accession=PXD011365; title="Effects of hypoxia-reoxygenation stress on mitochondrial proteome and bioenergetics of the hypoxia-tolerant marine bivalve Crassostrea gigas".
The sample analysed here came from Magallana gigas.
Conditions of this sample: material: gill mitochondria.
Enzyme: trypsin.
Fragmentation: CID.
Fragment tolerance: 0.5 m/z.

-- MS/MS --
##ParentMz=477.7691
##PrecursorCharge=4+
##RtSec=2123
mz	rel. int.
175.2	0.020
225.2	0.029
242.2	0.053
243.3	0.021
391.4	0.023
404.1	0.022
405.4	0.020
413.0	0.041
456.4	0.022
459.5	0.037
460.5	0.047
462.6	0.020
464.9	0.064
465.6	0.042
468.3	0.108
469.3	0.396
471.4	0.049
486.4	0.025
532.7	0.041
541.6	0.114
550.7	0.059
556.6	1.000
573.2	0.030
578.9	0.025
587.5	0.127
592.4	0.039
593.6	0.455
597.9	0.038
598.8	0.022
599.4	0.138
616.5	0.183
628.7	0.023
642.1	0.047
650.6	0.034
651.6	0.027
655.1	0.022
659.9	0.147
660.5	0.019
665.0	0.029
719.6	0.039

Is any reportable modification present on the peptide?
No, nothing to report.

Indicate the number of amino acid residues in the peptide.
Number of residues: 16.

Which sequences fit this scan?
  LQTKENLQELPKPVDR (confidence 0.99)

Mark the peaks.
175.2 = y1, 225.2 = b2-NH3, 242.2 = b2, 468.3 = y4-H2O or y8-H2O²⁺, 471.4 = b4, 486.4 = y4, 541.6 = y9²⁺, 556.6 = y14³⁺, 597.9 = y10²⁺, 599.4 = b10²⁺, 655.1 = y11²⁺, 719.6 = y12²⁺

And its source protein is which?
Membrane metallo-endopeptidase-like 1 (CGI_10019674, K1PMQ8), residues 534 to 549 (other genes whose proteins hold it: 2).

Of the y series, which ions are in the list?
y1, y4, y9, y10, y11, y12 and y14.

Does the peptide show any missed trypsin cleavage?
Missed cleavages: 1; C-terminal to K4.